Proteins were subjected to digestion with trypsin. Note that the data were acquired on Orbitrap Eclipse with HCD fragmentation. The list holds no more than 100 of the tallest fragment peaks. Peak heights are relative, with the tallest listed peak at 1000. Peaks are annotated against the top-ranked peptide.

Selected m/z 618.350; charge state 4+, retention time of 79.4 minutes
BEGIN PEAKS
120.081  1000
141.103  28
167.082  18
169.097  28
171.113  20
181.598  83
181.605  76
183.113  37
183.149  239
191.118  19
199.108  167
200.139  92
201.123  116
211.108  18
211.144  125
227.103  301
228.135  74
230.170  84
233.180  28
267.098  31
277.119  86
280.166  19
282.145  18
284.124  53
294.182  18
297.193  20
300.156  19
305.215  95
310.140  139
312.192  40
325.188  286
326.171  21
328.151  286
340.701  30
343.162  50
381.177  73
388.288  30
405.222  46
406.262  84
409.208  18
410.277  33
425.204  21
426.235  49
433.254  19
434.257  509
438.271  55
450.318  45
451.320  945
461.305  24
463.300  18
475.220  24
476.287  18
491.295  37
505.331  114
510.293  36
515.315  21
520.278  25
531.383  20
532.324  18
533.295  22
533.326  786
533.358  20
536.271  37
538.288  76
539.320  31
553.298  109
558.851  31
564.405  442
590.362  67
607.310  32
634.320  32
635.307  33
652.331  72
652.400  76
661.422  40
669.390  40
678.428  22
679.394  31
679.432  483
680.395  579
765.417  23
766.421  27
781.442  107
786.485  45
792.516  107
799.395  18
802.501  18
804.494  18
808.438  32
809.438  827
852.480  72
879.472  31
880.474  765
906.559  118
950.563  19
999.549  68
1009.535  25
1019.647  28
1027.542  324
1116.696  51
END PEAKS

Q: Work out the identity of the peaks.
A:
  451.320 y1
  564.405 y2
  679.432 y3
  792.516 y4
  906.559 y5
  1019.647 y6
  1116.696 y7
  558.851 y7^2+
  434.257 b1
  533.326 b2
  680.395 b3
  809.438 b4
  880.474 b5
  1027.542 b6
  661.422 y3-H2O
  515.315 b2-H2O
  1009.535 b6-H2O
  406.262 a1
  505.331 a2
  652.400 a3
  781.442 a4
  852.480 a5
  999.549 a6
  171.113 internal TP-CO
  183.149 internal PI-CO
  199.108 internal TP
  200.139 internal IN-CO
  211.144 internal PI
  227.103 internal PE
  228.135 internal IN
  277.119 internal FE
  294.182 internal TPI-H2O
  310.140 internal PET-H2O
  312.192 internal TPI
  325.188 internal PIN
  328.151 internal PET
  343.162 internal NID
  425.204 internal PETP
  426.235 internal TPIN
  438.271 internal PINI
  475.220 internal FPET
  538.288 internal PETPI
  553.298 internal PINID
  652.331 internal PETPIN
  120.081 immonium F
  305.215 whole tag

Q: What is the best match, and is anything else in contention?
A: [TMTpro]-EVFEAFPETPINIDIK[TMTpro]
Chance of being right: 99%